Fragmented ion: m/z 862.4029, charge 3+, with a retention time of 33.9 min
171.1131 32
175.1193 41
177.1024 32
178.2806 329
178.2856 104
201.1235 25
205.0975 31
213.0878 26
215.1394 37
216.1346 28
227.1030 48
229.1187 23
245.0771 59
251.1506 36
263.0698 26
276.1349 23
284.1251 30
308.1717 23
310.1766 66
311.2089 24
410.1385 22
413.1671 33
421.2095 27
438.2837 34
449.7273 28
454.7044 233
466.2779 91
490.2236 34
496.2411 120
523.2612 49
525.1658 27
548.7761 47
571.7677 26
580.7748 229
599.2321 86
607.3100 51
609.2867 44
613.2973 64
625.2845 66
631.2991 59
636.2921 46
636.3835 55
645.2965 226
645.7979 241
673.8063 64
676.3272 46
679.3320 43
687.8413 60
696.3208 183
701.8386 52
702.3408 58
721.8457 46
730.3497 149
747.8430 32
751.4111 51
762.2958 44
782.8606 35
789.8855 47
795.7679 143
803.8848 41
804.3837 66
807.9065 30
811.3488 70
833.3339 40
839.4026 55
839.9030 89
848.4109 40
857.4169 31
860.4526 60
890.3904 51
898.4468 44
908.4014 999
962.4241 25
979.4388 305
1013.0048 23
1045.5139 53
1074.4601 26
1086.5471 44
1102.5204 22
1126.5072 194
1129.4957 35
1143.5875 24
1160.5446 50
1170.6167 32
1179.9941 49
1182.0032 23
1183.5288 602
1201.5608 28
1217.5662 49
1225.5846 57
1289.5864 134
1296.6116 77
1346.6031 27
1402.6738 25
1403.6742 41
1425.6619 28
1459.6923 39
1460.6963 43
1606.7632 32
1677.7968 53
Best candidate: SKIHGLDM[Oxidation]FDEIGFAPDAEGEYK, almost certain
PTMs: oxidation on M8
Chemical formula: C115H169N27O39S
Precursor mass error: +3.0 ppm
Cleavages seen: 17 of 22
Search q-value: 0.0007
Measured neutral mass: 2584.187 Da
Order not fixed by the main ion series: S1-K2, I3-H4, G5-L6, G20-E21, Y22-K23
Matched peaks: 171.1131 internal-GL, 177.1024 internal-GF-CO, 201.1235 internal-LD-CO, 205.0975 internal-GF, 213.0878 internal-PD, 216.1346 b2, 229.1187 internal-LD, 245.0771 internal-DE, 251.1506 internal-IH, 263.0698 internal-DM[Oxidation], 276.1349 internal-GFA, 284.1251 internal-APD, 308.1717 internal-IHG, 310.1766 y2, 311.2089 b3-H2O, 410.1385 internal-DM[Oxidation]F, 413.1671 internal-PDAE, 421.2095 y3-H2O, 438.2837 a4, 449.7273 b8^2+, 454.7044 y8^2+, 466.2779 b4, 490.2236 y9^2+, 496.2411 y4, 523.2612 b9^2+, 525.1658 internal-DM[Oxidation]FD, 571.7677 b10-H2O^2+, 580.7748 b10^2+, 599.2321 internal-PDAEGE, 625.2845 y5, 636.2921 b11-H2O^2+, 636.3835 b6, 645.2965 b11^2+, 645.7979 b11^2+ M+1, 696.3208 y6, 701.8386 b12^2+, 702.3408 b12^2+ M+1, 730.3497 b13^2+, 751.4111 b7, 803.8848 b14^2+, 804.3837 b14^2+ M+1, 811.3488 y7, 839.4026 b15^2+, 839.9030 b15^2+ M+1, 890.3904 y8-H2O, 898.4468 b8, 908.4014 y8, 979.4388 y9, 1045.5139 b9, 1126.5072 y10, 1160.5446 b10, 1183.5288 y11, 1225.5846 b11-CH4SO, 1289.5864 b11, 1296.6116 y12, 1402.6738 b12, 1403.6742 b12 M+1, 1425.6619 y13, 1459.6923 b13, 1460.6963 b13 M+1, 1606.7632 b14, 1677.7968 b15

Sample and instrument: Crosslinking mass spectrometry was used to probe how binding of the delta subunit and HelD reshapes Bacillus subtilis RNA polymerase. RNAP purified from a helD/rpoE deletion strain was assembled alone, with delta, with HelD, or with both. Each complex was crosslinked with sulfo-SDA and analysed unfractionated and as size-exclusion fractions enriched for crosslinked peptides. Experimental condition: organism: Bacillus subtilis; material: purified RNA polymerase complex; genotype: RNAP from helD and rpoE (delta) deletion strain; treatment: HelD added; extract: SEC-enriched crosslinked peptides; fraction: SEC fraction 6. Proteolysis: trypsin. Analysis was carried out on Orbitrap Fusion Lumos.